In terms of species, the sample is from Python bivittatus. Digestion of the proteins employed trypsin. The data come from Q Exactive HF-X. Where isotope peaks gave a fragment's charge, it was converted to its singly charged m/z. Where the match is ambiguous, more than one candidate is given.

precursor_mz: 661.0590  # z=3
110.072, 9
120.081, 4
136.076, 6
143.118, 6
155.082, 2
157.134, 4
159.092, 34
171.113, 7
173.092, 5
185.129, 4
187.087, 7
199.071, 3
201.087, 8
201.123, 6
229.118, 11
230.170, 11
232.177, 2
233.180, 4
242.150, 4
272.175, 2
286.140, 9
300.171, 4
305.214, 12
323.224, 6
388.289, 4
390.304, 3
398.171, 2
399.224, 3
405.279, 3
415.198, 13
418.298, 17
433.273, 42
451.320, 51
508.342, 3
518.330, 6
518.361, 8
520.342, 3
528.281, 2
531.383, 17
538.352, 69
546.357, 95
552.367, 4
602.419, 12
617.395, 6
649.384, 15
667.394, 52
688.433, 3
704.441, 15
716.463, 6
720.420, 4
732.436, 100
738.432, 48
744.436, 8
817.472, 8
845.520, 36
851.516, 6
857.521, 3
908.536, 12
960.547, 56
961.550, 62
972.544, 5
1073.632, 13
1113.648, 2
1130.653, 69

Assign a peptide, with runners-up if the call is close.
[TMTpro]-QIWLDLGLAESK[TMTpro] (99%)

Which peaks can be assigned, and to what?
LG-28 internal = 143.118, LA-28 internal = 157.134, Imm-W = 159.092, LG internal = 171.113, AE-28 internal = 173.092, LA internal = 185.129, AE internal = 201.087, LD-28 internal = 201.123, LD internal = 229.118, GLA internal = 242.150, IW-28 internal = 272.175, DLG internal = 286.140, IW internal = 300.171, whole tag = 305.214, LDLG internal = 399.224, a1 = 405.279, WLD internal = 415.198, b1 = 433.273, y1 = 451.320, a2 = 518.361, y2-18 = 520.342, IWLD internal = 528.281, y2 = 538.352, b2 = 546.357, y3-18 = 649.384, y3 = 667.394, a3 = 704.441, y4-18 = 720.420, b3 = 732.436, y4 = 738.432, b4 = 845.520, y5 = 851.516, y6 = 908.536, b5 = 960.547, b5 isotope = 961.550, b6 = 1073.632, b7 = 1130.653

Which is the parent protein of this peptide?
Alanine--tRNA ligase (AARS, A0A9F5IQQ0), residues 153 to 164.

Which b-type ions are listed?
b1, b2, b3, b4, b5, b6 and b7.

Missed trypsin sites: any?
No, none.

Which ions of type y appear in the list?
y1, y2, y3, y4, y5 and y6.